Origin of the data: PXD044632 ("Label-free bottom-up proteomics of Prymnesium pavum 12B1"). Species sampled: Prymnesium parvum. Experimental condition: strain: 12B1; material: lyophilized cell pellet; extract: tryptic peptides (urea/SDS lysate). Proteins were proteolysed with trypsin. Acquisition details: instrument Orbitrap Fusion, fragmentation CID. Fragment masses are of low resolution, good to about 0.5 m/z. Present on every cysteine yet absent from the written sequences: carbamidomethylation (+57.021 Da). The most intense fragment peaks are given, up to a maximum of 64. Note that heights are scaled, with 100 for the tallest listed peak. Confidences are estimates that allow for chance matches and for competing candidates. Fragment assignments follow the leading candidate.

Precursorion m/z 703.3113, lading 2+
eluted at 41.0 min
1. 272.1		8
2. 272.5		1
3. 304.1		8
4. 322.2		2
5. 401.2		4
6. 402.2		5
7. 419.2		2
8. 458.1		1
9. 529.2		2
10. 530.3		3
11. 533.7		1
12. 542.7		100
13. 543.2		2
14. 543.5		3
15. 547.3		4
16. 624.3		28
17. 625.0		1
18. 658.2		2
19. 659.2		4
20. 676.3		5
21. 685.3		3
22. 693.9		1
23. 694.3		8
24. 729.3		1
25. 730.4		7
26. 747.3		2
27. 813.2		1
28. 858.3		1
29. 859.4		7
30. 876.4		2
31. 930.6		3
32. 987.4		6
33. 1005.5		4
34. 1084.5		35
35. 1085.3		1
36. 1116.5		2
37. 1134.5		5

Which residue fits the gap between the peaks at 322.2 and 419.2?
Delta = 97.0; match: proline (P) (residue mass 97.1).

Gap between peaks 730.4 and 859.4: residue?
A residue mass of 129.0, that of glutamate (E), matches the observed gap of 129.0.

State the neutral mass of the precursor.
1404.608 Da. Working: subtract the proton mass 1.00728 from the m/z, then multiply by 2.

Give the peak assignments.
542.7: y10++, 1084.5: y10+, 624.3: y11++, 694.3: parent-H2O++, 304.1: b3-H2O+, 272.1: y2+, 859.4: y7+, 730.4: y6+, 1134.5: b11+, 676.3: b7+, 402.2: b4-NH3+, 1005.5: b10+, 547.3: b6+, 530.3: y4+, 419.2: b4+, 747.3: b8+, 322.2: b3+, 876.4: b9+, 1116.5: b11-H2O+, 729.3: b8-H2O+, 858.3: b9-H2O+, 1085.3: y10+ 13C

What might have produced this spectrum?
1. ASYPGAEAEEEPR, 99%